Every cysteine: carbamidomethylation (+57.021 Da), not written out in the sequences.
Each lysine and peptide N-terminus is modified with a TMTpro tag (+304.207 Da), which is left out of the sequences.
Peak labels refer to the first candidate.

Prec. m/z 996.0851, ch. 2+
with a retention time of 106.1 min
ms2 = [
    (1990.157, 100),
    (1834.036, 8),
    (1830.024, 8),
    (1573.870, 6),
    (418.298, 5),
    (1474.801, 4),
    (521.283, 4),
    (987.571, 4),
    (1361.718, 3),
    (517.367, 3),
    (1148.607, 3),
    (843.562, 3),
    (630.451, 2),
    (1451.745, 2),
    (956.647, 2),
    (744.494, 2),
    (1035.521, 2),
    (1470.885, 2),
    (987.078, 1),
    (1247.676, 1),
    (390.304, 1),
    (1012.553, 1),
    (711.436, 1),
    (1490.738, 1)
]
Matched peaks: a1+ (390.304), b1+ (418.298), b2+ (517.367), y4+ (521.283), b3+ (630.451), b4+ (744.494), b5+ (843.562), b6+ (956.647), precursor-H2O++ (987.078), precursor-NH3++ (987.571), y9+ (1035.521), y10+ (1148.607), y11+ (1247.676), y12+ (1361.718), b11+ (1470.885), y13+ (1474.801), y14+ (1573.870)
Sequence: IVLNVIQTAVDQFAR
Assignment confidence: confident
Modified residues: only the fixed ones | Calculated monoisotopic mass: 1990.1536 Da | Precursor error: +1.0 ppm | Bonds covered: 7 of 14 | Organism: Rattus norvegicus | Precursor neutral mass: 1990.156 Da | Stretches of unproven order: Q7-D11, Q12-R15

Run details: organism=Rattus norvegicus. The sample: material: hippocampus; time: aged (70 weeks old at start); tmt mix: ethanol gavage and water gavage rats; fraction: 10. Protease for the digest: trypsin. Measurements were performed with Q Exactive HF as the instrument.